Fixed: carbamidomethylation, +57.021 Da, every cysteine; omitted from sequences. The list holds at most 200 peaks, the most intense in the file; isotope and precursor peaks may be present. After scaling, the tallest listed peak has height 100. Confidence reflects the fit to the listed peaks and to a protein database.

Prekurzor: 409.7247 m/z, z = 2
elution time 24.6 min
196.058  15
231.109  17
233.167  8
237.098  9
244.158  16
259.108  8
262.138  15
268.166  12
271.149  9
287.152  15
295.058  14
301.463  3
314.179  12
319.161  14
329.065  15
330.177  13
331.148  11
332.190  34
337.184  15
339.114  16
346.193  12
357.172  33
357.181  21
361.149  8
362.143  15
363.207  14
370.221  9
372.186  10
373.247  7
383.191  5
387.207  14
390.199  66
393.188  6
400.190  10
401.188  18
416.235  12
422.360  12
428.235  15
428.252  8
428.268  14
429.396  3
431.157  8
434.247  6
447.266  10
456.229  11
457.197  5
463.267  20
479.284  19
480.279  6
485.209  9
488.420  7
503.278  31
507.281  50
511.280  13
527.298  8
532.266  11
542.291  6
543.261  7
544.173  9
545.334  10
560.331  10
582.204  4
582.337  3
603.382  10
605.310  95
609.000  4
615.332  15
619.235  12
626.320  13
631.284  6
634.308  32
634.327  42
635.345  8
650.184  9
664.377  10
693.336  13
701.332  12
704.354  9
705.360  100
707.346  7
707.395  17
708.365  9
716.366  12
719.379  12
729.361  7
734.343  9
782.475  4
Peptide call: LAMIAGDK 99%
Theoretical neutral mass: 817.4368 Da | Precursor mass error: -2.4 ppm | Intensity explained: 22% | Bond coverage: 6 of 7 | Source protein: DUF885 domain-containing protein (CCNA_03382, A0A0H3CCY9) | Taxon: Caulobacter vibrioides
Annotated peaks: 262.138 y2+; 319.161 y3+; 390.199 y4+; 503.278 y5+; 634.327 y6+; 705.360 y7+; 372.186 y4-H2O+; 387.207 int AMIA

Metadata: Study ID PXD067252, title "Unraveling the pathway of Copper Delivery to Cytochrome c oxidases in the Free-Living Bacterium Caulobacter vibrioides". The material is from Caulobacter vibrioides NA1000. Recorded for this sample: strain: NA1000; material: whole cells. Protein cleavage by trypsin. Instrument of acquisition: timsTOF Pro.